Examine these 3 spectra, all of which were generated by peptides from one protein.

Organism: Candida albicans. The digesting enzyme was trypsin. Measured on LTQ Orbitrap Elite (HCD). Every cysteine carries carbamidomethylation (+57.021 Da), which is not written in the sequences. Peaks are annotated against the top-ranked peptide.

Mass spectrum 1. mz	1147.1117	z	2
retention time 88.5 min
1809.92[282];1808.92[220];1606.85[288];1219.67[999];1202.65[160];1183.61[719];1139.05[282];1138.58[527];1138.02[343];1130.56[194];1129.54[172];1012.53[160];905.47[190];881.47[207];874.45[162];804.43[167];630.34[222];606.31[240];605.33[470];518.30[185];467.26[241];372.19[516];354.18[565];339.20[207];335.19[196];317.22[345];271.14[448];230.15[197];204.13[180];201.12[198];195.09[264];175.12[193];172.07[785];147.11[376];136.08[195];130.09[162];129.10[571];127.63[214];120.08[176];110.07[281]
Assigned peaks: 147.11 is y1 +K; 317.22 is y3 +GL; 518.30 is y5 +SN; 605.33 is y6 +S; 881.47 is y8 +YI; 1219.67 is y11 +PIQ; 1808.92 is y17; 172.07 is b2 +GN; 271.14 is b3 +V; 372.19 is b4 +T; 129.10 is y1-H2O; 130.09 is y1-NH3; 1202.65 is y11-NH3; 354.18 is b4-H2O; 467.26 is b5-H2O; 1138.58 is prec-NH3 2+; 201.12 is int VT; 230.15 is int TK; 339.20 is int PIQ; 136.08 is imm. Y; 1809.92 is y17 13C
Interpretation: GNVTLSDGTTKPIQYISSNGLK [0.99]

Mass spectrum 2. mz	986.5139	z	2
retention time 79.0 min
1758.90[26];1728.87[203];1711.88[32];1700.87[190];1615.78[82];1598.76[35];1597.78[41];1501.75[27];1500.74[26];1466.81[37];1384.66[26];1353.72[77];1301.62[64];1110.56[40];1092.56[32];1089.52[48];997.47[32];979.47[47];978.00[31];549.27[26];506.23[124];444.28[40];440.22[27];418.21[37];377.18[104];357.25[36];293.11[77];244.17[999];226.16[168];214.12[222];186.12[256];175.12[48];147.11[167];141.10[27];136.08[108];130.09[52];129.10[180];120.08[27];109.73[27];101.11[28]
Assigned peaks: 147.11 is y1 +K; 244.17 is y2 +P; 357.25 is y3 +I; 444.28 is y4 +S; 1353.72 is y12; 1466.81 is y13 +I; 1758.90 is y15 +YE; 214.12 is b2 +NV; 377.18 is b3 +Y; 506.23 is b4 +E; 1301.62 is b11; 1615.78 is b14 +NIS; 1728.87 is b15 +I; 129.10 is y1-H2O; 130.09 is y1-NH3; 226.16 is y2-H2O; 1597.78 is b14-H2O; 1598.76 is b14-NH3; 186.12 is a2; 1700.87 is a15; 978.00 is prec-NH3 2+; 293.11 is int YE; 440.22 is int PDNI; 101.11 is imm. K; 136.08 is imm. Y
Interpretation: NVYEIGQERPDNISIPK [0.99]

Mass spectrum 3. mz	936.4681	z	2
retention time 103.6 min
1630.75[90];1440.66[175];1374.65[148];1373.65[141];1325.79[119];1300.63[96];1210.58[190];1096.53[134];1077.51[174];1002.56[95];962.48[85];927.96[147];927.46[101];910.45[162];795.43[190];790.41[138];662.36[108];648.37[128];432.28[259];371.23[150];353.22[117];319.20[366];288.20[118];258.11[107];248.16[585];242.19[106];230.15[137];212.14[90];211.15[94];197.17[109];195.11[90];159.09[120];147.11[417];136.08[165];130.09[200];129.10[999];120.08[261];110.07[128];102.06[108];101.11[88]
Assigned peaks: 147.11 is y1 +K; 248.16 is y2 +T; 319.20 is y3 +A; 432.28 is y4 +L; 648.37 is y6 +SE; 795.43 is y7 +F; 910.45 is y8 +D; 1096.53 is y9 +W; 1210.58 is y10 +N; 1373.65 is y11 +Y; 1630.75 is y13 +EQ; 242.19 is b2 +KL; 371.23 is b3 +E; 662.36 is b5 +QY; 962.48 is b7 +NW; 1077.51 is b8 +D; 1440.66 is b11 +FSE; 129.10 is y1-H2O; 130.09 is y1-NH3; 230.15 is y2-H2O; 353.22 is b3-H2O; 101.11 is a1; 927.46 is prec-H2O 2+; 927.96 is prec-NH3 2+; 258.11 is int EQ; 102.06 is imm. E; 120.08 is imm. F; 136.08 is imm. Y; 159.09 is imm. W; 1374.65 is y11 13C
Interpretation: KLEQYNWDFSELATK [0.99]

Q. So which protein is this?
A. Large ribosomal subunit protein bL28m (CAALFM_C203950WA, Q5AHG8).

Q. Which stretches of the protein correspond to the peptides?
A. NVYEIGQERPDNISIPK (53-69), GNVTLSDGTTKPIQYISSNGLK (186-207), KLEQYNWDFSELATK (251-265).

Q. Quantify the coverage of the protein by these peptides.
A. 54/265 residues (20%).